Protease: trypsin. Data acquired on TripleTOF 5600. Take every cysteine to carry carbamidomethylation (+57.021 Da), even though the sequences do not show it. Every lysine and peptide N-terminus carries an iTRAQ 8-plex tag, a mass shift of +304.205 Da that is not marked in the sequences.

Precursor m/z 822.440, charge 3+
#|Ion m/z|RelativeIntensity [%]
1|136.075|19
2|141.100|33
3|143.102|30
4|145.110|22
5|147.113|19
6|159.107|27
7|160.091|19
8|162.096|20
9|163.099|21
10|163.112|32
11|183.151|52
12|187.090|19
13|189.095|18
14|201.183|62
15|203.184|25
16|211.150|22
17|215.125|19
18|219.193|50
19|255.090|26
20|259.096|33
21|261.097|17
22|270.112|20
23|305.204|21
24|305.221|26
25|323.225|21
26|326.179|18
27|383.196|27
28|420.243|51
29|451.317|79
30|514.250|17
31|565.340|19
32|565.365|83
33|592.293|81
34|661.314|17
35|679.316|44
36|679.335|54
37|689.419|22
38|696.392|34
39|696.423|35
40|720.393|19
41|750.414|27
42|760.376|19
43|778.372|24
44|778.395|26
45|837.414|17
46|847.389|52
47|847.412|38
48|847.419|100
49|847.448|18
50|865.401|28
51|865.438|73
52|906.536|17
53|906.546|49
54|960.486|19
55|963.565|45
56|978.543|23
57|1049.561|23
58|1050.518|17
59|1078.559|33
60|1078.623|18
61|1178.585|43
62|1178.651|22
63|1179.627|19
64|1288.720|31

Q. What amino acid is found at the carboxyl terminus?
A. K, that is, lysine.

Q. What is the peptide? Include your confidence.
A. DGDSVSIAEPLNGPLMNK
Confidence in the match: almost certain

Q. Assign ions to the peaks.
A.
mz,ion
420.243,b1
451.317,y1
565.365,y2
592.293,b3
661.314,b4-18
679.316,b4
696.392,y3
760.376,b5-18
778.395,b5
847.412,b6-18
906.536,y5
960.486,b7-18
963.565,y6
1049.561,b8
1178.585,b9

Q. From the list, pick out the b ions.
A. b1, b3, b4, b5, b8 and b9.